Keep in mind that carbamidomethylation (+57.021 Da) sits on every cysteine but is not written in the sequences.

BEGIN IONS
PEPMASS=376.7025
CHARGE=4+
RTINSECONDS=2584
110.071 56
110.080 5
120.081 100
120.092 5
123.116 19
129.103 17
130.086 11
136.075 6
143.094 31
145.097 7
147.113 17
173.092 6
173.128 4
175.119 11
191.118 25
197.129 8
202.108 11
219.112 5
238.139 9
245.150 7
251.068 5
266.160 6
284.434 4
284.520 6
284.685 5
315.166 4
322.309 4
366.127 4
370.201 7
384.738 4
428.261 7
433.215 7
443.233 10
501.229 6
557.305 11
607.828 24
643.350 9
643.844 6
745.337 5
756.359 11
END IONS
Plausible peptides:
1. AFATVRLPFCGHK, 99%
Monoisotopic mass: 1502.7816 Da
Precursor error: -0.5 ppm
Explained intensity: 61%
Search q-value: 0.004
Precursor neutral mass: 1502.781 Da
Peak identities: y1 (147.113) | y4 (501.229) | y6 (745.337) | y9^2+ (557.305) | y10^2+ (607.828) | y11^2+ (643.350) | b2 (219.112) | y1-H2O (129.103) | y1-NH3 (130.086) | y2-H2O (266.160) | a2 (191.118) | AT-CO internal (145.097) | AT internal (173.092) | ATVR internal (428.261) | immonium H (110.071) | immonium F (120.081)

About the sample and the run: The study's record names Homo sapiens and Mus musculus. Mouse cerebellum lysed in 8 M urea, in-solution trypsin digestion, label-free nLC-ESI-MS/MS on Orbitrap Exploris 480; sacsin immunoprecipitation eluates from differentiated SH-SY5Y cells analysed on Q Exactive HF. Protease used: trypsin. Fragmentation method: HCD.